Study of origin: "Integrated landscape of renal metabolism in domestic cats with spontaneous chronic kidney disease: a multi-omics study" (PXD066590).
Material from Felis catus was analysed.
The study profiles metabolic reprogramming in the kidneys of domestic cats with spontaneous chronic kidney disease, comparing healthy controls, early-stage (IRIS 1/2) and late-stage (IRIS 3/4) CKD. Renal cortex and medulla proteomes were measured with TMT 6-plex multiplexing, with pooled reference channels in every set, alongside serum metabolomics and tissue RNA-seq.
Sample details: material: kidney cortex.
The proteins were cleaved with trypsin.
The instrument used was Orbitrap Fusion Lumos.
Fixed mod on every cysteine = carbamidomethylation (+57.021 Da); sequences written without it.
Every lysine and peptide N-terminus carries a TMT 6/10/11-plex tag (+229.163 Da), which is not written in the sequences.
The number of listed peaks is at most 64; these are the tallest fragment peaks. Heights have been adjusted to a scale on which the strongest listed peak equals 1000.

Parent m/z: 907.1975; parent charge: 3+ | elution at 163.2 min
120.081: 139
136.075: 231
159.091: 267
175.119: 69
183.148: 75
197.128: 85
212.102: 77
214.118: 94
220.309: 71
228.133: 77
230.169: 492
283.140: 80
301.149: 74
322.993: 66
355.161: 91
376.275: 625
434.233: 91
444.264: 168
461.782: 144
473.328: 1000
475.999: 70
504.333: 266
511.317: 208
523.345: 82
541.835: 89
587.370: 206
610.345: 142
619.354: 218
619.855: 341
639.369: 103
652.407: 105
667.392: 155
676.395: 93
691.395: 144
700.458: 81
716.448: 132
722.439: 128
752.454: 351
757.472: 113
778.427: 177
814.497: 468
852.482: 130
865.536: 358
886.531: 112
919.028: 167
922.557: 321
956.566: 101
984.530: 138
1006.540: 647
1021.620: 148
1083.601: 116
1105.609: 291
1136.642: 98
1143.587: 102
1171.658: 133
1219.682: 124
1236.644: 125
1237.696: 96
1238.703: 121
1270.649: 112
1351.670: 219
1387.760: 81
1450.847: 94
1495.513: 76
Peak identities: [(376.275, "y1"), (473.328, "y2"), (587.370, "y3"), (700.458, "y4"), (757.472, "y5"), (814.497, "y6"), (956.566, "y8"), (1171.658, "y10"), (639.369, "b3"), (752.454, "b4"), (865.536, "b5"), (922.557, "b6"), (1021.620, "b7"), (1136.642, "b8"), (1237.696, "b9"), (676.395, "y12-H2O++"), (919.028, "y17-H2O++"), (1219.682, "b9-H2O"), (212.102, "int(NP)"), (228.133, "int(LN)"), (120.081, "imm F"), (136.075, "imm Y"), (230.169, "cleaved tag"), (1238.703, "b9 isotope")]
ID: VFYLLGVDTLVVTNAAGGLNPK - confident
Mods: only the fixed ones | Elemental formula: C121[13C]8H209N27[15N]2O34 | Theoretical neutral mass: 2718.5726 Da | Error: -0.7 ppm | Matched intensity: 49% | Bonds covered: 15 of 21 | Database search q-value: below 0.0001 | Source protein: Purine nucleoside phosphorylase (PNP, A0ABI7XWD4) | Taxon: Felis catus | Measured neutral mass: 2718.571 Da